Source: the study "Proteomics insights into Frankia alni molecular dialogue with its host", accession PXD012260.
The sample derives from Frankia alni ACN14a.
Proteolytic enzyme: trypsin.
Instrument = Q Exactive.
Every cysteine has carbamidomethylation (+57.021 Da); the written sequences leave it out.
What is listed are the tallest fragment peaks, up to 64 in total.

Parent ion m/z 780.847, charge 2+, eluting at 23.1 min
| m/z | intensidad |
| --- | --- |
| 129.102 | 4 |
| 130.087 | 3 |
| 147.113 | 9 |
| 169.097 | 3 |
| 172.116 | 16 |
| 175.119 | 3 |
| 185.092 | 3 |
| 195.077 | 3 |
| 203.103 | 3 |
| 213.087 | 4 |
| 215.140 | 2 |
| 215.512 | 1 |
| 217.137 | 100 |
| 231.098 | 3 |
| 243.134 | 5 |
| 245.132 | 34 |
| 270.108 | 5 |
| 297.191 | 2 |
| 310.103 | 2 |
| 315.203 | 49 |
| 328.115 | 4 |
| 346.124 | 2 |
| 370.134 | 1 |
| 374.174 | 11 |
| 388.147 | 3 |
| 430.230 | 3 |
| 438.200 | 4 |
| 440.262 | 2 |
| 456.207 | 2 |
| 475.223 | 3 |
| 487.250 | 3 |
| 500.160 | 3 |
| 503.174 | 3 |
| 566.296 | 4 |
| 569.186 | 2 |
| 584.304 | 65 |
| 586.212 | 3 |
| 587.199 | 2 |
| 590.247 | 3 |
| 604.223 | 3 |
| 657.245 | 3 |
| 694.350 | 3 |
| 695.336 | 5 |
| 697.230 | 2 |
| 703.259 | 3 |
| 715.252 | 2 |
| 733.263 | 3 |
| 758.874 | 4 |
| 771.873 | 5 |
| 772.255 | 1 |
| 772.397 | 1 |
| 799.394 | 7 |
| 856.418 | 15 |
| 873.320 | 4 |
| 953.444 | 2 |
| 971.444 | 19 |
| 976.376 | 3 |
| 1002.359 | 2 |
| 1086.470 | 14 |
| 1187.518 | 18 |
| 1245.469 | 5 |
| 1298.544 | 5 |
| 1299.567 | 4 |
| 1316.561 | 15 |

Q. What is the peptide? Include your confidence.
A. {"MIETDN[+0.9840]GSQPGDPAK": 0.99}

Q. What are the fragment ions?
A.
a2	217.14
y6	584.30
y3	315.20
b2	245.13
y10	971.44
y12	1187.52
y9	856.42
y13	1316.56
y11	1086.47
b3	374.17
y1	147.11
y8	799.39
y7-NH3	695.34
y13-H2O	1298.54
internal IE	243.13
internal PGD	270.11
y6-H2O	566.30
internal PGDPA	438.20
y1-H2O	129.10
internal DP	213.09
internal ETD-H2O	328.12
y5	487.25
y4	430.23
internal DP-CO	185.09
internal PA	169.10
y1-NH3	130.09
y7-H2O	694.35
internal N[+0.9840]GSQ	388.15
b4	475.22
internal ET-CO	203.10
b5	590.25
internal ET	231.10
internal ETD	346.12
y3-H2O	297.19
internal IE-CO	215.14